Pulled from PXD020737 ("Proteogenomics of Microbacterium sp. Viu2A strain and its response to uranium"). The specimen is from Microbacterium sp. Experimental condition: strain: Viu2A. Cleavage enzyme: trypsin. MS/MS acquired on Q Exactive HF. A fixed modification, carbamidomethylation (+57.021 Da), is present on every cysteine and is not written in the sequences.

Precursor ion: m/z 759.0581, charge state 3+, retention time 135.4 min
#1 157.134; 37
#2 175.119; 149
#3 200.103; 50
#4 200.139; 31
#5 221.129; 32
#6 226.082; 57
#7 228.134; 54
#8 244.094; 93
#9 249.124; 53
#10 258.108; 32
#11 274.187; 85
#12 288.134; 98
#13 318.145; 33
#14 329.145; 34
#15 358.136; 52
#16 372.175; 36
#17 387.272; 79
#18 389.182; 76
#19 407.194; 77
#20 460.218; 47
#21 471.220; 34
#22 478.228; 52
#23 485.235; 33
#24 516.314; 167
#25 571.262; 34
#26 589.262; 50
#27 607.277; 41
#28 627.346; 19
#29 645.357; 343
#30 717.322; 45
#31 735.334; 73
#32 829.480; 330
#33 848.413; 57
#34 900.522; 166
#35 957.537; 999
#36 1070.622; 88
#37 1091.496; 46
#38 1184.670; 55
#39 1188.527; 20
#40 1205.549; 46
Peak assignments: y9 957.537, y5 645.357, y7 829.480, y4 516.314, y8 900.522, y1 175.119, b3-18 288.134, internal NE 244.094, y10 1070.622, y2 274.187, y3 387.272, b4 407.194, b4-18 389.182, b7 735.334, internal NE-18 226.082, b8 848.413, y11 1184.670, internal LN 228.134, internal FT 249.124, internal NEN 358.136, b5 478.228, internal GAA 200.103, b6-18 589.262, b5-18 460.218, b10 1091.496, b11 1205.549, b7-18 717.322, b6 607.277, internal LEE 372.175, internal LNEN 471.220, internal AEQ 329.145, internal EQLN 485.235, internal EQ 258.108, internal FT-28 221.129, internal LN-28 200.139, b11-17 1188.527, y5-18 627.346
Candidate: ASFTAEQLNENIGAALEEIVR
Est. probability: 99%
Competing matches: none in contention
Modifications: none; Calculated monoisotopic mass: 2274.1492 Da; Intensity explained: 97%; Bond coverage: 15 of 20; Source protein: 50S ribosomal protein L1 (rplA, A0ACD4B4H9); Protein positions: 178-198; Order not fixed by the main ion series: A1-T4, N9-E10, A15-L16